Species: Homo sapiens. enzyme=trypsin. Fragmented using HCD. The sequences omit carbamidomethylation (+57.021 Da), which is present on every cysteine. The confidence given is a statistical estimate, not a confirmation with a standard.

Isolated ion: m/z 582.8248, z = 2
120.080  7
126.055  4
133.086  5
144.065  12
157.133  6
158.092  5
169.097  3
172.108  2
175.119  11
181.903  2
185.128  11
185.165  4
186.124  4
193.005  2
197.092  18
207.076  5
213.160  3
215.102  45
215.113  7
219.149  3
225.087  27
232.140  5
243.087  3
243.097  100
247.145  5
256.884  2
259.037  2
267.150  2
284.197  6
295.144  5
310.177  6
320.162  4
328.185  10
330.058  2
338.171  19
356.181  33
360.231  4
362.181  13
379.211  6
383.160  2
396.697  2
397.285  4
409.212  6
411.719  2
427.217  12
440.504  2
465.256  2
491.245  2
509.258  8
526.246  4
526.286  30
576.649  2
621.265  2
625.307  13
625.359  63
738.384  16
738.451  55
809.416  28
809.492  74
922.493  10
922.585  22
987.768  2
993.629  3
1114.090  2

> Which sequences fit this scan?
(ac)-EALAIVFFGR
Posterior probability: 0.99
Not ruled out: none

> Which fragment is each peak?
120.080 Imm-F | 144.065 a1 | 157.133 internal-AL-CO | 158.092 y1-NH3 | 175.119 y1 | 185.128 internal-AL | 185.165 internal-IV-CO | 213.160 internal-IV | 215.102 a2 | 215.113 y2-NH3 | 219.149 internal-VF-CO | 225.087 b2-H2O | 232.140 y2 | 243.097 b2 | 247.145 internal-VF | 267.150 internal-FF-CO | 284.197 internal-AIV | 295.144 internal-FF | 328.185 a3 | 338.171 b3-H2O | 356.181 b3 | 360.231 internal-IVF | 362.181 y3-NH3 | 379.211 y3 | 409.212 b4-H2O | 427.217 b4 | 509.258 y4-NH3

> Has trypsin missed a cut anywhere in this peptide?
No, none.